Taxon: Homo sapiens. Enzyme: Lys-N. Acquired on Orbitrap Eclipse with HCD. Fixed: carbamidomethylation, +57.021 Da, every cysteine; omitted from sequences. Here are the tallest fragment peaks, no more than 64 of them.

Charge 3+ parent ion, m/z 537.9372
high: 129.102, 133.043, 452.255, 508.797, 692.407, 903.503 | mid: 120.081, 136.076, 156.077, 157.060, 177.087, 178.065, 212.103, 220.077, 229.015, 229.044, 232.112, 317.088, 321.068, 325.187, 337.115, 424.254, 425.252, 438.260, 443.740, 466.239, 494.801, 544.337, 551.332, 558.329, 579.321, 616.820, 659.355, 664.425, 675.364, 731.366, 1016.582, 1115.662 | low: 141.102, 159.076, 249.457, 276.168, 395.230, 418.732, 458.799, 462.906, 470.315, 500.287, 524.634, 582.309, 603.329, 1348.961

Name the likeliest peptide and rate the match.
KAHEILPNLVCCSA, probability 0.99

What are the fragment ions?
133.043,imm. C(cam)
159.076,y2-H2O
177.087,y2
212.103,internal PN
321.068,internal CC
325.187,internal LPN
337.115,y3
395.230,b7(2+)
424.254,internal PNLV
443.740,b8-NH3(2+)
452.255,b8(2+)
466.239,b4
500.287,b9-NH3(2+)
508.797,b9(2+)
551.332,a5
558.329,b10(2+)
579.321,b5
692.407,b6
903.503,b8
1016.582,b9
1115.662,b10

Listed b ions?
b4, b5, b6, b7, b8, b9 and b10.

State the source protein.
T-complex protein 1 subunit theta (CCT8, P50990), residues 138 to 151.

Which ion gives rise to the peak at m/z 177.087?
Assignment for m/z 177.087: y2, i.e. the last 2 residues (SA), charge 1+.